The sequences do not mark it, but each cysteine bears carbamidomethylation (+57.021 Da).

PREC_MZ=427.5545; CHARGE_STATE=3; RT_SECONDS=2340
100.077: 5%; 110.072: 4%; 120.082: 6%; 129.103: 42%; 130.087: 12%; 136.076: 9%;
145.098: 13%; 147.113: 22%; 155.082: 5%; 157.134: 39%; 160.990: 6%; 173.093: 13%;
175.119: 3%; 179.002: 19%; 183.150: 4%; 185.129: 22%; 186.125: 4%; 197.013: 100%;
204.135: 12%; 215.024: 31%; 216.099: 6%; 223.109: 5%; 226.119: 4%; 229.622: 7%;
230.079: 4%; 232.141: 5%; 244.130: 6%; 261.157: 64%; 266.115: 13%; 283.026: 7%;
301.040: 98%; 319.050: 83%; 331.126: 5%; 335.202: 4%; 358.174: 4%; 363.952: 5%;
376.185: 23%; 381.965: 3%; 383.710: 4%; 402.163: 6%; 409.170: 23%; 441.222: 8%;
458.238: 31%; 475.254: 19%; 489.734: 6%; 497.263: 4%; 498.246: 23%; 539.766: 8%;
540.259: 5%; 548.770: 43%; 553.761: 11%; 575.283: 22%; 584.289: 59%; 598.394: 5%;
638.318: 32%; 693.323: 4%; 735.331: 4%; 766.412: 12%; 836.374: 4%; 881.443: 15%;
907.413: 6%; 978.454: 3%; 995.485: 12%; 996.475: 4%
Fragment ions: 261.157 (y3); 584.289 (y11^2); 548.770 (y10^2); 129.103 (y1-18); 157.134 (a2); 638.318 (y6); 498.246 (y9^2); 376.185 (y4); 575.283 (y11-18^2); 147.113 (y1); 185.129 (b2); 475.254 (y5); 881.443 (y8); 145.098 (AT-28 internal); 173.093 (AT internal); 130.087 (y1-17); 766.412 (y7); 204.135 (y2); 995.485 (y9); 136.076 (imm. Y); 441.222 (y8^2); 539.766 (y10-18^2); 489.734 (y9-17^2); 244.130 (y3-17); 216.099 (TN internal); 402.163 (ATND internal); 540.259 (y10-17^2); 331.126 (TND internal); 155.082 (AT-18 internal); 358.174 (y4-18); 383.710 (y7^2); 186.125 (y2-18); 230.079 (ND internal); 978.454 (y9-17)
Best match: IATNDKYVDGGK
Match confidence: secure, 99%
Monoisotopic mass: 1279.6408 Da | Intensity explained: 54% | Cleavages seen: 11 of 11 | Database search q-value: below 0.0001

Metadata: Proteins were proteolysed with trypsin. The mass spectrometer used for acquisition was Q Exactive.